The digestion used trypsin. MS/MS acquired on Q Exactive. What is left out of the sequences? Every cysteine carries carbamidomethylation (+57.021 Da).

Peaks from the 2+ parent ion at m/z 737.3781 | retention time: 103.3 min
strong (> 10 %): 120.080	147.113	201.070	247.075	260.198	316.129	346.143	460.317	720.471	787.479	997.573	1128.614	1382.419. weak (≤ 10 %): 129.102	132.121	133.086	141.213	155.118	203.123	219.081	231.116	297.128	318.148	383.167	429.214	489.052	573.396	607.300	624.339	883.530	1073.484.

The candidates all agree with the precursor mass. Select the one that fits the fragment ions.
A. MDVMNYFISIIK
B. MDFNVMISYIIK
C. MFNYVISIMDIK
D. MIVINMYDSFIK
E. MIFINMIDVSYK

Option A. Per candidate, the matched b and y ions number 10 for A, 3 for B, 2 for C, 2 for D and 1 for E.

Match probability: 0.99
Peak annotations: 120.080 = imm. F, 129.102 = y1-H2O, 147.113 = y1, 203.123 = VM-CO internal, 219.081 = a2, 231.116 = VM internal, 247.075 = b2, 260.198 = y2, 318.148 = a3, 346.143 = b3, 460.317 = y4, 573.396 = y5, 720.471 = y6, 883.530 = y7, 997.573 = y8, 1128.614 = y9